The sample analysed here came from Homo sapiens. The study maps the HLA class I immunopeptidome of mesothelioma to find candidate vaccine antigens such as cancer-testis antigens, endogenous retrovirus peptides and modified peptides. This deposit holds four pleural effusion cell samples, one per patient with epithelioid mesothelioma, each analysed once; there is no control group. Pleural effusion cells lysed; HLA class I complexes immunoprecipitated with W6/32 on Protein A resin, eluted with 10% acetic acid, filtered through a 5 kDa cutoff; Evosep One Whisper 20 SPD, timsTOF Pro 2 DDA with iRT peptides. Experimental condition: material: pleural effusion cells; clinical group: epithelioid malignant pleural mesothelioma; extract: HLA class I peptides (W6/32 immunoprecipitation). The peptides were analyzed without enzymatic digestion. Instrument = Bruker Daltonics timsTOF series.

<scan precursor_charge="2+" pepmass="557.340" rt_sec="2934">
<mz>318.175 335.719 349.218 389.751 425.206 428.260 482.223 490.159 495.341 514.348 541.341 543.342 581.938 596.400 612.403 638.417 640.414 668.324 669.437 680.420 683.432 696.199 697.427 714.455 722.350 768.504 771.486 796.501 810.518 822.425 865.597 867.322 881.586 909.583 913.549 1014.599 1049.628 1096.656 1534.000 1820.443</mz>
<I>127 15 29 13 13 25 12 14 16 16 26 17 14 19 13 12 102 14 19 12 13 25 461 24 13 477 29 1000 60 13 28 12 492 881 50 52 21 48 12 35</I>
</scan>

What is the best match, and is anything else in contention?
1. VTARLVGVLW, probability 99%

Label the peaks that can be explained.
  318.175 y2
  913.549 y8
  1014.599 y9
  428.260 b4
  541.341 b5
  640.414 b6
  697.427 b7
  349.218 b7++
  796.501 b8
  909.583 b9
  680.420 b7-NH3
  389.751 b8-H2O++
  669.437 a7
  768.504 a8
  881.586 a9

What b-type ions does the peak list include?
b4, b5, b6, b7, b8 and b9.

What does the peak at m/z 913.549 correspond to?
m/z 913.549 corresponds to y8, i.e. the last 8 residues (ARLVGVLW), charge 1+.

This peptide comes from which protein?
TM2 domain-containing protein 1 (TM2D1, Q9BX74), residues 15 to 24.